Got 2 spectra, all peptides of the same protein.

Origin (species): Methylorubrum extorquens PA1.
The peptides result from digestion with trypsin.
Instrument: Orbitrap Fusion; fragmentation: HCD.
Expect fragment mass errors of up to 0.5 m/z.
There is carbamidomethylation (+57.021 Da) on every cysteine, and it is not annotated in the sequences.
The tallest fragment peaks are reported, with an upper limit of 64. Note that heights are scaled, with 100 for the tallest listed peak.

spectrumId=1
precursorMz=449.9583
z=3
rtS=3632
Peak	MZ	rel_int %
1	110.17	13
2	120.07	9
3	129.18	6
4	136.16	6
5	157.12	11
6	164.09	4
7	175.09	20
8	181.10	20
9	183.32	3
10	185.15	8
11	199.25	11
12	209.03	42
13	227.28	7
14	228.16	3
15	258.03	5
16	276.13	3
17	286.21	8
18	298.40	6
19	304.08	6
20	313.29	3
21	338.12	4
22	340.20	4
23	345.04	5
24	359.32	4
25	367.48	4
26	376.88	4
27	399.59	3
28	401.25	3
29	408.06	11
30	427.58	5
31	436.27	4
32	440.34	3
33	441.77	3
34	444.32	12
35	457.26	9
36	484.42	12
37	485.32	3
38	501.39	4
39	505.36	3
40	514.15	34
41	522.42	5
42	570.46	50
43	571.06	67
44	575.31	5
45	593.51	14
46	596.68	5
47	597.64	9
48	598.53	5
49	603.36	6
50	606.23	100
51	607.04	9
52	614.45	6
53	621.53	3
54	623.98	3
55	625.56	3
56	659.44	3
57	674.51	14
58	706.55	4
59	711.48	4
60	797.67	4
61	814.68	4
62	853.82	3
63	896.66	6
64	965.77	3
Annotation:
| m/z | ion |
|---|---|
| 110.17 | immonium H |
| 157.12 | y(1)-H2O |
| 175.09 | y(1) |
| 181.10 | a(2) |
| 209.03 | b(2) |
| 408.06 | y(7)++ |
| 444.32 | y(3) |
| 457.26 | y(8)++ |
| 484.42 | y(4)-NH3 |
| 485.32 | y(4)-NH3 iso1 |
| 501.39 | y(4) |
| 514.15 | y(9)++ |
| 570.46 | y(10)++ |
| 603.36 | b(6)-H2O |
| 606.23 | y(11)++ |
| 614.45 | y(5) |
| 621.53 | b(6) |
| 814.68 | y(7) |
Rank 1: HALLVSLLGIRR 0.99

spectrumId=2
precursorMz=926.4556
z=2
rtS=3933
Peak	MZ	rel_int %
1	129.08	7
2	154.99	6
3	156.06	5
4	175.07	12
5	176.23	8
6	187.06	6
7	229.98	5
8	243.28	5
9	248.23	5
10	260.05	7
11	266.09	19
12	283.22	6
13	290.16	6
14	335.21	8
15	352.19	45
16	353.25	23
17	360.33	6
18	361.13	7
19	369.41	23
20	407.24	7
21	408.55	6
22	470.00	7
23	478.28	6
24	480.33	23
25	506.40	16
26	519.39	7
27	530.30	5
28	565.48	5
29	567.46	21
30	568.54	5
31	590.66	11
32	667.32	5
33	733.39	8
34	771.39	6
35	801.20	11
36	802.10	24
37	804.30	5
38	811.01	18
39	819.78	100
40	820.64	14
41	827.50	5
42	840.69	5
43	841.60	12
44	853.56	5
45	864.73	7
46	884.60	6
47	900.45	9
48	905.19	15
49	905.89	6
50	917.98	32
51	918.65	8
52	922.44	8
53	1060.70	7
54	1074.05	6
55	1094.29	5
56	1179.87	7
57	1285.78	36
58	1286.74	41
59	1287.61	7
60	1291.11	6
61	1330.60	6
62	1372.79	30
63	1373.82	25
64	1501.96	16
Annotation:
| m/z | ion |
|---|---|
| 175.07 | y(1) |
| 352.19 | b(3) |
| 480.33 | b(4) |
| 506.40 | y(4) |
| 530.30 | y(9)++ |
| 567.46 | b(5) |
| 568.54 | b(5) iso1 |
| 819.78 | y(14)++ |
| 841.60 | y(7) |
| 864.73 | b(8) |
| 1285.78 | y(11) |
| 1372.79 | y(12) |
| 1373.82 | y(12) iso1 |
Rank 1: TIHQSPEAFGYDAFLR 0.99

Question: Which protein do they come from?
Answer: Sulfate adenylyltransferase subunit 1 (cysN, A9W4X1).

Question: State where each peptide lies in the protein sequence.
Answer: TIHQSPEAFGYDAFLR (2-17), HALLVSLLGIRR (148-159).

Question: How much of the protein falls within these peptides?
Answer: Residue count: 28 covered of 469 total (6%).